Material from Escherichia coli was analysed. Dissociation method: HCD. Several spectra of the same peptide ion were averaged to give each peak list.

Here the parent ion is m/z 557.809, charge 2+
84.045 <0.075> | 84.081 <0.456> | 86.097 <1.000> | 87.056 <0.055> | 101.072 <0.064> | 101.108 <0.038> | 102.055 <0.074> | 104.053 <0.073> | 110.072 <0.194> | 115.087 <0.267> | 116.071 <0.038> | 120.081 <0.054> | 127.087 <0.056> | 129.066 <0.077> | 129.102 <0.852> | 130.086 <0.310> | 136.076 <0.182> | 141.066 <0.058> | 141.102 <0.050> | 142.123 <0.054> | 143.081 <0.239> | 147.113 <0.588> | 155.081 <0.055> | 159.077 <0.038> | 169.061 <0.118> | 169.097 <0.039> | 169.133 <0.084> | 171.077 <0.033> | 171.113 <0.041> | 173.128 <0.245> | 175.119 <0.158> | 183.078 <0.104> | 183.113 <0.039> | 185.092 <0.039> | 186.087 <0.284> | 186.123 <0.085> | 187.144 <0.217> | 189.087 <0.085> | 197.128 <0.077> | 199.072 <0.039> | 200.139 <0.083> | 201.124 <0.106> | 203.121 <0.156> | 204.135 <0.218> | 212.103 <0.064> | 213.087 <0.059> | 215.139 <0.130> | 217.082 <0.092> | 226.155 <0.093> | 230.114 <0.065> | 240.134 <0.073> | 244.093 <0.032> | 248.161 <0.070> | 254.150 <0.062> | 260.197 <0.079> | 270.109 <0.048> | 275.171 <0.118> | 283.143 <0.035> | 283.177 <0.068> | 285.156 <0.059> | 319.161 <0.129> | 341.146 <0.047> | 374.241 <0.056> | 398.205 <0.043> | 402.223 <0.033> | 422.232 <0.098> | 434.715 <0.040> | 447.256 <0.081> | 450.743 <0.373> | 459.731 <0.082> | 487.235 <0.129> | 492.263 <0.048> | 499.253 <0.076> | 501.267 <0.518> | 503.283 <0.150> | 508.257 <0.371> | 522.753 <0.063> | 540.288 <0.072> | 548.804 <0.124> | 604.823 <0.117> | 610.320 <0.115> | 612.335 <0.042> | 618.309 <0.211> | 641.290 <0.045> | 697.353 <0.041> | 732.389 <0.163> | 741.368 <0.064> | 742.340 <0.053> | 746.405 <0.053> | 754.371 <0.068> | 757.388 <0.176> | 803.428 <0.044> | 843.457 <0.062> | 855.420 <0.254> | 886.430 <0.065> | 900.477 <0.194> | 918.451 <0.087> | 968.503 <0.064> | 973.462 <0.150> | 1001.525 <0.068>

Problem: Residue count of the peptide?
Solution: Its length is 10 residues.

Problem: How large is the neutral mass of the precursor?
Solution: 1113.603 Da, where the mass equals 2 times (m/z − 1.00728).

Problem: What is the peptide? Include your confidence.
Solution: ITGPKN[Deamidated]ENIK [0.99]

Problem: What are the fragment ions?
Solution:
- 84.045: E-H2O immonium
- 84.081: K-NH3 immonium
- 86.097: L/I immonium
- 87.056: N immonium
- 101.108: K immonium
- 102.055: E immonium
- 129.102: y(1)-H2O
- 130.086: y(1)-NH3
- 147.113: y(1)
- 187.144: a(2)
- 197.128: b(2)-H2O
- 215.139: b(2)
- 254.150: b(3)-H2O
- 260.197: y(2)
- 283.177: internal-GPK
- 374.241: y(3)
- 398.205: internal-GPKN[Deamidated]
- 422.232: y(7)++
- 450.743: y(8)++
- 492.263: y(9)-H2O++
- 501.267: y(9)++
- 503.283: y(4)
- 548.804: p-H2O++
- 612.335: b(6)
- 618.309: y(5)
- 697.353: internal-PKN[Deamidated]ENI
- 746.405: y(6)
- 843.457: y(7)
- 855.420: b(8)
- 900.477: y(8)
- 968.503: b(9)
- 1001.525: y(9)

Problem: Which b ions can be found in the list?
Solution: b2, b6, b8 and b9.

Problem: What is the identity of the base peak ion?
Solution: m/z 86.097 = L/I immonium; the immonium ion of leucine or isoleucine.